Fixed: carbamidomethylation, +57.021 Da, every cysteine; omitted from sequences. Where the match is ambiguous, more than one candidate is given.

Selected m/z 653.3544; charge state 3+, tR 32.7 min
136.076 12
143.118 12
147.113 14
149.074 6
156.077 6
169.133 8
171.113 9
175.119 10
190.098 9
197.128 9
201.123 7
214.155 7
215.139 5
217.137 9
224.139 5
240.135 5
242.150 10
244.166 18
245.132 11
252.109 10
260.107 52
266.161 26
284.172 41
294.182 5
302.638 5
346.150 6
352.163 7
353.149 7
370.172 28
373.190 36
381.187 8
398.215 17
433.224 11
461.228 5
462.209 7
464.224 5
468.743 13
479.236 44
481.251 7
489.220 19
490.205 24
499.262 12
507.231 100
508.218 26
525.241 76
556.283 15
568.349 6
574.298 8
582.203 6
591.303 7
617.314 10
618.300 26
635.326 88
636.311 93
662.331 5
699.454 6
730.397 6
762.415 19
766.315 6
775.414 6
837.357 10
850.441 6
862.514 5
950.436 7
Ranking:
1. KEEVIHEAFLPSNAVFK	0.90
Modifications: none
Theoretical neutral mass: 1957.0309 Da
Precursor mass error: +5.3 ppm
Explained intensity: 7%
Backbone bonds with an ion: 6 of 16
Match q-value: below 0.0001
Order taken from the database: K1-E7, F9-L10, P11-A14
Marked peaks:
- y1, 147.11
- y2, 294.18
- y3^2, 197.13
- y7, 762.42
- b7^2, 433.22
- b8^2, 468.74
- b2-H2O, 240.14

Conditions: organism=Echinococcus multilocularis. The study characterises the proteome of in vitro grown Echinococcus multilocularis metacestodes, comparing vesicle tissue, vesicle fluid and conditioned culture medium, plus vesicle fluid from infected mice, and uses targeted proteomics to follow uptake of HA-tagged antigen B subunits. Sample details: material: metacestode vesicle tissue; method: nanoLC C18, Q Exactive, data-dependent label-free. Proteins were subjected to digestion with trypsin. Spectra were acquired by HCD fragmentation.